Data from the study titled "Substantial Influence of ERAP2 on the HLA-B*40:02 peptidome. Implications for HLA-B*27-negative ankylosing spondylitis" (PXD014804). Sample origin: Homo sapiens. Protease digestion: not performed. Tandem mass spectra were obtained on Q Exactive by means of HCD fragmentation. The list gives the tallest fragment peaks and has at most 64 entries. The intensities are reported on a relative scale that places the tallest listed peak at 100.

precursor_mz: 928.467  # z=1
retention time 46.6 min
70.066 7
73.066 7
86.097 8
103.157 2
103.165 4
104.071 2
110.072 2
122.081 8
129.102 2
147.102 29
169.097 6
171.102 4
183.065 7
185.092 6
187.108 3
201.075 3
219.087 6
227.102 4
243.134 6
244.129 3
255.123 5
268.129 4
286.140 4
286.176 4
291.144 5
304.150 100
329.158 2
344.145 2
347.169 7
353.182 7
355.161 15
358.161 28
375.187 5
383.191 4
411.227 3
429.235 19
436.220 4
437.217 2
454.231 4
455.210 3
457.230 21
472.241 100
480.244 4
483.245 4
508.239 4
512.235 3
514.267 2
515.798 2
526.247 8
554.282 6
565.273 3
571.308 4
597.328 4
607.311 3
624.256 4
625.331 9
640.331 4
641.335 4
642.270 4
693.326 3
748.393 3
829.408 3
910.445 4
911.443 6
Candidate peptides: {"IEDVPAPST": 0.99}
Theoretical neutral mass: 927.4549 Da
Intensity explained: 62%
Backbone bonds with an ion: 5 of 8
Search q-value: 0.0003
Species: Homo sapiens
Measured neutral mass: 927.460 Da
Order taken from the database: I1-E2, P7-T9
What each peak is: 70.066 imm. P, 86.097 imm. L/I, 169.097 int(PA), 185.092 int(PS), 243.134 b2, 286.140 y3-H2O, 304.150 y3, 344.145 int(EDV), 353.182 int(PAPS), 358.161 b3, 375.187 y4, 383.191 int(DVPA), 429.235 a4, 454.231 y5-H2O, 457.230 b4, 472.241 y5, 554.282 b5, 571.308 y6, 607.311 b6-H2O, 910.445 parent-H2O, 911.443 parent-NH3